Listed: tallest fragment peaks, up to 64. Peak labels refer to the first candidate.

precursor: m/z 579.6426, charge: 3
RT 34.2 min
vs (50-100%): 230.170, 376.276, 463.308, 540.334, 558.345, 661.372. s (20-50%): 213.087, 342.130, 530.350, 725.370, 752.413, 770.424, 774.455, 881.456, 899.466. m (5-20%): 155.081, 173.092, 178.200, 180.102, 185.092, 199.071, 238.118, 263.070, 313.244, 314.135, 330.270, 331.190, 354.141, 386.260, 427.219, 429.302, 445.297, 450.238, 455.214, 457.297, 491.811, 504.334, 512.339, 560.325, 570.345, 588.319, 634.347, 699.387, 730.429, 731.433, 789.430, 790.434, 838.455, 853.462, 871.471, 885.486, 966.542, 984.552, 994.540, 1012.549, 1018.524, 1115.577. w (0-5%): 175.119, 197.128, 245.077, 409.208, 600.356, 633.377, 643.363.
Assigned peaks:
376.276: y1
463.308: y2
725.370: y4
838.455: y5
558.345: b3
770.424: b5
899.466: b6
450.238: b6 2+
1012.549: b7
445.297: y2-H2O
560.325: y3-H2O
661.372: y4-CH4SO
774.455: y5-CH4SO
1018.524: y7-CH4SO
1115.577: y8-CH4SO
540.334: b3-H2O
752.413: b5-H2O
881.456: b6-H2O
994.540: b7-H2O
173.092: a2
530.350: a3
871.471: a6
984.552: a7
185.092: internal-PD-CO
213.087: internal-PD
245.077: internal-DE
263.070: internal-M(ox)D
342.130: internal-PDE
429.302: internal-AK(tmt)
455.214: internal-PDEL
570.345: internal-K(tmt)PD
699.387: internal-K(tmt)PDE
230.170: cleaved tag
Suggested sequence: EAK(tmt)PDELM(ox)DSK(tmt)
Confidence: 0.99
Formula: C68[13C]8H127N15[15N]2O26S; Monoisotopic mass: 1735.9068 Da; Share of listed intensity explained: 78%; Protein match: Vesicle-associated membrane protein-associated protein A (Vapa, Q9WV55); Observed mass: 1735.906 Da

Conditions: Origin (species): Mus musculus. Sample details: run type: fraction series; material: liver; genotype: Hlcs floxed; time: 24 h fasted; tmt mix: eGFP-injected control and iCre-injected Hlcs liver knockout; fraction: 24. Cleaved with trypsin. Mass spectrometer: Orbitrap Fusion Lumos. Fragmentation method: HCD.